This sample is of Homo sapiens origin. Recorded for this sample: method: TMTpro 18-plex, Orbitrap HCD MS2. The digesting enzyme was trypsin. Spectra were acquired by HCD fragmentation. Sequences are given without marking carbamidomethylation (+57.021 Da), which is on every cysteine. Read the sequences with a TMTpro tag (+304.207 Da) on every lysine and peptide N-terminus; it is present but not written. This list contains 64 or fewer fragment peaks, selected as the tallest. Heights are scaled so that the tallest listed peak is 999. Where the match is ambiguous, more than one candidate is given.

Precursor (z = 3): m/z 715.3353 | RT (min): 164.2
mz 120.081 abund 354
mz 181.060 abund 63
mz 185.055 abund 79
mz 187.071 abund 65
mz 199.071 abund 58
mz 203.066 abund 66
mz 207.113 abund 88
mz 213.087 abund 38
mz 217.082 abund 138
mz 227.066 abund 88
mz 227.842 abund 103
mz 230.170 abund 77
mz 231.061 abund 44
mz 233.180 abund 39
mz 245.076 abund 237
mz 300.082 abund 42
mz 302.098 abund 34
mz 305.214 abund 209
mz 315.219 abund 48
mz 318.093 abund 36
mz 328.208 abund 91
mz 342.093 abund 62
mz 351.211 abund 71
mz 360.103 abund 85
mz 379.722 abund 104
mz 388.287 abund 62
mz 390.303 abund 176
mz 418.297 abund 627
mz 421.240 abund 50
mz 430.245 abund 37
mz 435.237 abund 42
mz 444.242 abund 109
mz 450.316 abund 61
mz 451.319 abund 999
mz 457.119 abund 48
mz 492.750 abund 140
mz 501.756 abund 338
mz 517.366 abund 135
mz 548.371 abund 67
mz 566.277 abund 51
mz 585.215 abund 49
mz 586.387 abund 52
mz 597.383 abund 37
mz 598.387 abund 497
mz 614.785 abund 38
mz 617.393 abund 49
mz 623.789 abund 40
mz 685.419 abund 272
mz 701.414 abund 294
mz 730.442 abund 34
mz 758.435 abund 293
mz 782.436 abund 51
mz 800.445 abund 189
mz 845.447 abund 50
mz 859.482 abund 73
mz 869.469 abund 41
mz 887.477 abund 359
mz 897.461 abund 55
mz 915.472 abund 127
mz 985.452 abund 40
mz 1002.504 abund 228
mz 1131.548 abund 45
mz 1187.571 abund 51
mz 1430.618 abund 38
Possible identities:
1. IVS[Phospho]DGEDEDDSFK (prob. 99%)
Chemical formula: C76[13C]14H141N16[15N]4O37P
Calculated mass: 2142.9855 Da
Precursor mass error: -0.7 ppm
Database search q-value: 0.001
From protein: DNA excision repair protein ERCC-6-like (ERCC6L, Q2NKX8)
Neutral mass: 2142.984 Da
Residues whose order the peaks leave open: S3-E6, D7-E8
Peak identities:
- y1, 451.32
- y2, 598.39
- y3, 685.42
- y4, 800.45
- y5, 915.47
- b1, 418.30
- b2, 517.37
- b6, 985.45
- y4-H2O, 782.44
- y5-H2O, 897.46
- b3-H3PO4, 586.39
- b4-H3PO4, 701.41
- b5-H3PO4, 758.44
- b6-H3PO4, 887.48
- b7-H3PO4, 1002.50
- b8-H3PO4, 1131.55
- a1, 390.30
- internal-DS-H2O, 185.06
- internal-GE, 187.07
- internal-DS, 203.07
- internal-ED-CO, 217.08
- internal-ED-H2O, 227.07
- internal-DD, 231.06
- internal-ED, 245.08
- internal-DDS-H2O, 300.08
- internal-DGE, 302.10
- internal-DDS, 318.09
- internal-DED-H2O, 342.09
- internal-DED, 360.10
- imm. F, 120.08
- tag ion, 305.21